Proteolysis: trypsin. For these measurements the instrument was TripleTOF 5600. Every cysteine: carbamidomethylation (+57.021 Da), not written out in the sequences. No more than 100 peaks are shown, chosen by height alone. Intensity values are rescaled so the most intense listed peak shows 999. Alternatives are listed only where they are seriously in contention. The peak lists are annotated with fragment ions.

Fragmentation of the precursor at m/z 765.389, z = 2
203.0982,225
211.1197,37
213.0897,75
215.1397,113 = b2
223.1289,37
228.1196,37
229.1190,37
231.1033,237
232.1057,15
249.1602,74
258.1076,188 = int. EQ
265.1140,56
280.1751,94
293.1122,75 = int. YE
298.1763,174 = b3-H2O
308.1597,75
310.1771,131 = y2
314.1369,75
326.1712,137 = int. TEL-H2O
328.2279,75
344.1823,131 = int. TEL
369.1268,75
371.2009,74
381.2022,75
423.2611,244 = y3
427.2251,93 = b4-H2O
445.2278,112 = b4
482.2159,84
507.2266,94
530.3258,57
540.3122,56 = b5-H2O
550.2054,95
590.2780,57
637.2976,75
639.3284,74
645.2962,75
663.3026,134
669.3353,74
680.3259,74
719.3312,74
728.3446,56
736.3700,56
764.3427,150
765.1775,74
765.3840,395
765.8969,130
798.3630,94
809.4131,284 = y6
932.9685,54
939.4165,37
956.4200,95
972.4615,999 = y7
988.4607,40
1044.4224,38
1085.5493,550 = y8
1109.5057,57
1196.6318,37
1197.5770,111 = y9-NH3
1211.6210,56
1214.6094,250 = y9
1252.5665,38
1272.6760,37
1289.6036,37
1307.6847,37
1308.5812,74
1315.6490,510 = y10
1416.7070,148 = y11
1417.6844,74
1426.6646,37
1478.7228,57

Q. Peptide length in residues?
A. It has 12 residues.

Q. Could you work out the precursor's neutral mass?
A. By the relation M = (m/z − 1.00728) × 2, M is 1528.763 Da.

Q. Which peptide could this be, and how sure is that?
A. ITTELYEQELYK
Probability: 0.99

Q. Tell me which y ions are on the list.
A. y2, y3, y6, y7, y8, y9, y10 and y11.

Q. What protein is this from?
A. Peptidase M24 domain-containing protein (GSONMT00054938001, A0A060XGI6), residues 346 to 357 (shared; other genes: 1).

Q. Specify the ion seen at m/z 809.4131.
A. m/z 809.4131 is due to y6, that is, the last 6 residues (EQELYK), charge 1+.

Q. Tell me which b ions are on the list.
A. b2 and b4.